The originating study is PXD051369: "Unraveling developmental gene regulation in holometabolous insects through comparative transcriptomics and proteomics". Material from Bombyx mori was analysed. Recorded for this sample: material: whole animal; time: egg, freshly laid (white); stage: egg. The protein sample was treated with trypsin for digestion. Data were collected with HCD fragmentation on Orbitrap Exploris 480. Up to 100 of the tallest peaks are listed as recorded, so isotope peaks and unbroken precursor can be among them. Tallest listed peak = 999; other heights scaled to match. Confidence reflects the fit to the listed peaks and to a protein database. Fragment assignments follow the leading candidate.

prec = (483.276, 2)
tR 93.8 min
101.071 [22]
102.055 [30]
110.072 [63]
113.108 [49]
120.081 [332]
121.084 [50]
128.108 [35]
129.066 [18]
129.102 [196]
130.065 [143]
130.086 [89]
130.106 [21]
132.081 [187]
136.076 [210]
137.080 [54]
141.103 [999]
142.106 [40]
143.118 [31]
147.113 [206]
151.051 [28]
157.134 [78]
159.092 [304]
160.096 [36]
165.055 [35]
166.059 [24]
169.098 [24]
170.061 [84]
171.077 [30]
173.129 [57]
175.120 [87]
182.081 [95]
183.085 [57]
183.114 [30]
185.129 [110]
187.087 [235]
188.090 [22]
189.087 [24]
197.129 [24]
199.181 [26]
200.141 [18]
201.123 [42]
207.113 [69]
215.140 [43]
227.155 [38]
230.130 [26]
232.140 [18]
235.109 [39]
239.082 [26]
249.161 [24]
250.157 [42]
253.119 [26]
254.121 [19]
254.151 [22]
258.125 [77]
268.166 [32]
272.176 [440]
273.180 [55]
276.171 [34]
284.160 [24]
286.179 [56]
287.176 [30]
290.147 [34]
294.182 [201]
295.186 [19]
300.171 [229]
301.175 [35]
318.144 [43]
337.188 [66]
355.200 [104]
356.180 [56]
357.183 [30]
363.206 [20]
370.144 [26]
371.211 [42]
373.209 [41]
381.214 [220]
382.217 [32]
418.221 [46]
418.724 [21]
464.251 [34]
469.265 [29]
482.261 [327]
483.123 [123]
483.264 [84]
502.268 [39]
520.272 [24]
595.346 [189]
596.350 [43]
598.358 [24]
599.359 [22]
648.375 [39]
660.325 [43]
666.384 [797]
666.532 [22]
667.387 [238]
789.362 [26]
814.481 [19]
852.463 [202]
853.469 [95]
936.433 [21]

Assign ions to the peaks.
147.113  y1
294.182  y2
381.214  y3
595.346  y5
666.384  y6
852.463  y7
300.171  b2
371.211  b3
129.102  y1-18
130.086  y1-17
276.171  y2-18
363.206  y3-18
464.251  y4-18
648.375  y6-18
418.221  y7-17(2+)
272.176  a2
157.134  internal-AI-28
171.077  internal-TS-18
185.129  internal-AI
189.087  internal-TS
197.129  internal-IT-18
207.113  internal-SF-28
215.140  internal-IT
230.130  internal-WA-28
235.109  internal-SF
258.125  internal-WA
268.166  internal-AIT-18
286.179  internal-AIT
373.209  internal-AITS
120.081  imm F
159.092  imm W
121.084  imm F+i
130.106  y1-18+i
160.096  imm W+i
273.180  a2+i
295.186  y2+i
301.175  b2+i
382.217  y3+i
418.724  y7-17(2+)+i
596.350  y5+i
667.387  y6+i
853.469  y7+i

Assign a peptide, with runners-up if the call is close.
LWAITSFK - firm